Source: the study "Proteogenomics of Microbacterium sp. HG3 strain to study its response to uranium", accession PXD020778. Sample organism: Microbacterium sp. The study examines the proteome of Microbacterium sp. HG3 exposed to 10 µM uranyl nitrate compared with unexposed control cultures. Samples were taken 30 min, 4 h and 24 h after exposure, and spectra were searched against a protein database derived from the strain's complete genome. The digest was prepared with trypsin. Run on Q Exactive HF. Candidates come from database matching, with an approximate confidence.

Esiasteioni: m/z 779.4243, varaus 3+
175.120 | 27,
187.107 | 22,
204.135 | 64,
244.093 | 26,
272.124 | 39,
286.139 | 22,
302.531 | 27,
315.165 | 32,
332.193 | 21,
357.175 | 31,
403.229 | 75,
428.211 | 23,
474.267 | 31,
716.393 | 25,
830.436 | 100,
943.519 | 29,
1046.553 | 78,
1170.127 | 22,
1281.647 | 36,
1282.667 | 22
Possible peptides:
- GIDVGAKYEIYAIINELAAQGK - probable, 90%
Formula: C106H170N26O33
Calculated mass: 2335.2424 Da
Mass error: +3.7 ppm
Explained intensity: 82%
Backbone bonds with an ion: 9 of 21
Neutral mass: 2335.251 Da
Order taken from the database: G1-D3, V4-I10, Y11-I13, E16-L17, G21-K22
Interpreted peaks: 187.107 y2-NH3, 204.135 y2, 244.093 NE internal, 272.124 DVG internal, 286.139 b3, 315.165 y3-NH3, 332.193 y3, 357.175 INE internal, 403.229 y4, 428.211 NELA internal, 474.267 y5, 716.393 y7, 830.436 y8, 943.519 y9, 1046.553 b10